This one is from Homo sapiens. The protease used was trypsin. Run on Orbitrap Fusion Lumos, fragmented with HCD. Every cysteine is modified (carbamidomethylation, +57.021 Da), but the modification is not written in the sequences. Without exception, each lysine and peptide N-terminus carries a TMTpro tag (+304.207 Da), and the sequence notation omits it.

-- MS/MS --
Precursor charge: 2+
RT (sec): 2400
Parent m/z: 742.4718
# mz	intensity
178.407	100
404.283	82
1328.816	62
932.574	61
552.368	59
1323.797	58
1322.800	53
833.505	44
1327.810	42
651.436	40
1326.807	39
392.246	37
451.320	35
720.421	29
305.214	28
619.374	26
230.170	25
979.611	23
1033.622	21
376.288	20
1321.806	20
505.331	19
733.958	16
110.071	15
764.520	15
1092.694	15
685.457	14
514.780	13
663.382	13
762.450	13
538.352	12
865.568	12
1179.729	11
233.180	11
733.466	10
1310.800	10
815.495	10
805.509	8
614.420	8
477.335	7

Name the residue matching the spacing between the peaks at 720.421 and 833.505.
The separation is 113.084, consistent with leucine or isoleucine (L/I) at residue mass 113.084.

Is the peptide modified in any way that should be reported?
None to report.

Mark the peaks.
451.32 = y1+, 552.37 = y2+, 651.44 = y3+, 764.52 = y4+, 865.57 = y5+, 979.61 = y6+, 1092.69 = y7+, 392.25 = b1+, 505.33 = b2+, 619.37 = b3+, 720.42 = b4+, 833.51 = b5+, 932.57 = b6+, 1033.62 = b7+, 815.50 = b5-H2O+, 477.34 = a2+, 805.51 = a5+, 733.47 = parent-H2O++, 733.96 = parent-NH3++, 305.21 = intact tag

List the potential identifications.
* SINTLVTK (very high, 99%)

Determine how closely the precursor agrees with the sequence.
Using the theoretical m/z of 742.4706, one obtains an error of +1.6 ppm.

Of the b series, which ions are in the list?
b1, b2, b3, b4, b5, b6 and b7.

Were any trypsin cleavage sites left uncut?
The peptide contains none.

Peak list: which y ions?
y1, y2, y3, y4, y5, y6 and y7.